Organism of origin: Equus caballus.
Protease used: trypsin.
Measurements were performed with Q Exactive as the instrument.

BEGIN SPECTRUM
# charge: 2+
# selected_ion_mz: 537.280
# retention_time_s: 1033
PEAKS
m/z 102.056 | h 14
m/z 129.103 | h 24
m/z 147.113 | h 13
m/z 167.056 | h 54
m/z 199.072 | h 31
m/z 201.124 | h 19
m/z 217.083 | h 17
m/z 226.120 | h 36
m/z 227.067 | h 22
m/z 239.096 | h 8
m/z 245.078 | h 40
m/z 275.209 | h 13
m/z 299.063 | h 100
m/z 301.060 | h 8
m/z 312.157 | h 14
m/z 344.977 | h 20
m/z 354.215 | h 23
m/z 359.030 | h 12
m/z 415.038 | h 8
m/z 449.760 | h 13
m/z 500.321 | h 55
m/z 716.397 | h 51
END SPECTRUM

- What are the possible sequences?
  EDISEPQKK - 0.99

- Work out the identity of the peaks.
  102.056  a1
129.103  y1-H2O
147.113  y1
217.083  a2
227.067  b2-H2O
245.078  b2
275.209  y2
354.215  int(PQK)
500.321  y4
716.397  y6

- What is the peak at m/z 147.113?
  The signal at m/z 147.113 is annotated y1: the last residue (K), charge 1+.